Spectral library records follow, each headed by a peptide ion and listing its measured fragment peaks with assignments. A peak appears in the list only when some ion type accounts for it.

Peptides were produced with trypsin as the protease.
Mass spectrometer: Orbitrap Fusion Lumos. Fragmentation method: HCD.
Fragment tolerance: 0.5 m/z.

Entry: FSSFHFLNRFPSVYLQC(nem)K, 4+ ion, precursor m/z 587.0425
207.06 [7] a2+
235.11 [4] b2+
375.19 [2] y2+
390.29 [3] y5++
486.13 [3] y3-NH3+
503.03 [3] y3+
569.00 [5] b9++
577.78 [13] b14+++
582.56 [8] precursor-H2O++++
616.31 [4] y4+
704.26 [40] y16+++
733.31 [100] y17+++
784.11 [4] b13++
870.40 [11] y13++
Confidence in the match: 99%